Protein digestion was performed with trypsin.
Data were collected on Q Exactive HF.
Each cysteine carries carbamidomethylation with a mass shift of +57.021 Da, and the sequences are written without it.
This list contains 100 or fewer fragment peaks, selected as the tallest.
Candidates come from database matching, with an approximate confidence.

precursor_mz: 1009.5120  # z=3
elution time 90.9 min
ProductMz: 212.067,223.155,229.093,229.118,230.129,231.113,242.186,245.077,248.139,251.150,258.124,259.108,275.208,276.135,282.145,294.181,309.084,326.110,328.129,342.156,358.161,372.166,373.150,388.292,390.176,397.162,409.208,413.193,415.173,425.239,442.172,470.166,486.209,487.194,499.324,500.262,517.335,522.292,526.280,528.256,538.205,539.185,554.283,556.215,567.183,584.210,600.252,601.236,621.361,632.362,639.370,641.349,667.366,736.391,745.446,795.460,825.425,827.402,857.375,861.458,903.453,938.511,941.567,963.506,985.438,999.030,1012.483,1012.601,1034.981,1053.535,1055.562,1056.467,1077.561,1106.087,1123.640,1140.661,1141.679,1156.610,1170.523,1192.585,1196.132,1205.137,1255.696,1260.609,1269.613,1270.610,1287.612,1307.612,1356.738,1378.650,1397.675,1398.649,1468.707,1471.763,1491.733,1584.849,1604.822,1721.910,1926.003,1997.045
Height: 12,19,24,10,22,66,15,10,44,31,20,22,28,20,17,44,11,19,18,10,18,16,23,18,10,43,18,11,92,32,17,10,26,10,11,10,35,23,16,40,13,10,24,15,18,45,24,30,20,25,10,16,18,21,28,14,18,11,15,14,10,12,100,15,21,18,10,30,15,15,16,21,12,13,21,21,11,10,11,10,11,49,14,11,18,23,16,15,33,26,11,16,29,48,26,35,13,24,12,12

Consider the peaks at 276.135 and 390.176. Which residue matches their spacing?
Gap: 114.041 | Match: asparagine (N) | Residue mass: 114.043

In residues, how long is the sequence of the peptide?
Length: 27 residues.

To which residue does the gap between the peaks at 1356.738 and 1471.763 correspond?
Observed difference: 115.025. Matching residue: aspartate (D). Residue mass: 115.027.

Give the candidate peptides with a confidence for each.
QFNNNPTTIAGFHLDTDQAPVLDELKK (99%)

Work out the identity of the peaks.
internal HL-CO at 223.155, internal NN at 229.093, internal LD at 229.118, internal LK at 242.186, internal DE at 245.077, a2 at 248.139, internal HL at 251.150, b2-H2O at 258.124, b2-NH3 at 259.108, y2 at 275.208, b2 at 276.135, internal GFH at 342.156, internal LDE at 358.161, b3-H2O at 372.166, b3-NH3 at 373.150, y3 at 388.292, b3 at 390.176, internal AGFH at 413.193, internal PVLD at 425.239, b4-H2O at 486.209, b4-NH3 at 487.194, y4-H2O at 499.324, y4 at 517.335, internal PVLDE at 554.283, b5-H2O at 600.252, b5-NH3 at 601.236, y5 at 632.362, internal PVLDEL at 667.366, y13(2+) at 736.391, y6 at 745.446, y15(2+) at 861.458, y8 at 941.567, y17(2+) at 963.506, y18(2+) at 999.030, b9-H2O at 1012.483, y9 at 1012.601, b19-NH3(2+) at 1034.981, y19(2+) at 1055.562, y20(2+) at 1106.087, y10-NH3 at 1123.640, y10 at 1140.661, y21(2+) at 1156.610, y22-H2O(2+) at 1196.132, y22(2+) at 1205.137, y11 at 1255.696, b12-H2O at 1287.612, y12 at 1356.738, y13 at 1471.763, y14 at 1584.849, y15 at 1721.910, y17 at 1926.003, y18 at 1997.045